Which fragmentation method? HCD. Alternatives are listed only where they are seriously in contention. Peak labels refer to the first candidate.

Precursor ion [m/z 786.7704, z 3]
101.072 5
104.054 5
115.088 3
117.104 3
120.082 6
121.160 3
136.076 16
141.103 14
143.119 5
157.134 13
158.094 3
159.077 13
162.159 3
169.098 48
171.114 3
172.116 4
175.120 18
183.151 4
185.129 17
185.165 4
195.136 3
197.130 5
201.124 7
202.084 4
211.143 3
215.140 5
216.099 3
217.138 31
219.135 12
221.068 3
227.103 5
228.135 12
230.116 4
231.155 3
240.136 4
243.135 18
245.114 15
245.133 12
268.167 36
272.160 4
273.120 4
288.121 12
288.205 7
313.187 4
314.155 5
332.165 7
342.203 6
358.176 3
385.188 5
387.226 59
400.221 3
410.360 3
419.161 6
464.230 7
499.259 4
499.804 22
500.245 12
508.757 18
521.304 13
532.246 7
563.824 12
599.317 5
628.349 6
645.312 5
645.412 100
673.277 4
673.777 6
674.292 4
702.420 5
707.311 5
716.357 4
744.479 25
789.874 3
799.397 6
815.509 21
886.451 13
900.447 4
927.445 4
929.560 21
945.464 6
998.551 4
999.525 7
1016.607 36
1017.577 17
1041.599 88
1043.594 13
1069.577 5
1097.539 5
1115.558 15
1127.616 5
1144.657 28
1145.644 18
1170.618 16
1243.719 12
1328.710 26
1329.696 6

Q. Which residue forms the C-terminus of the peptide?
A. Arginine, i.e. R.

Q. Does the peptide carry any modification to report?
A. No modifications to list.

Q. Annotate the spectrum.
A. y1 = 175.12; y2 = 288.21; y5 = 645.41; y6 = 744.48; y7 = 815.51; y8 = 929.56; y9 = 1016.61; y10 = 1144.66; y11 = 1243.72; b2 = 185.13; b3 = 272.16; b8 = 716.36; b10 = 945.46; b12 = 1115.56; y1-NH3 = 158.09; y10-NH3 = 1127.62; y10-H2O^2 = 563.82; b6-H2O = 499.26; b9-H2O = 799.40; b10-H2O = 927.45; a2 = 157.13; int ASG = 216.10; int AVP = 268.17; int SNA = 273.12; int QTQ = 358.18; int TQAV = 400.22; immonium Q = 101.07; immonium F = 120.08

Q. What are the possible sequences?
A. IASGTSAQTQAVVQSNAVPLFLR, probability 99%
Further peaks fit a co-eluting peptide: MLSAEPELTLAELR (2+, m/z 786.92): b2 = 245.13; b3 = 332.17; b5 = 532.25; y6 = 702.42; y9 = 1041.60; y12 = 1328.71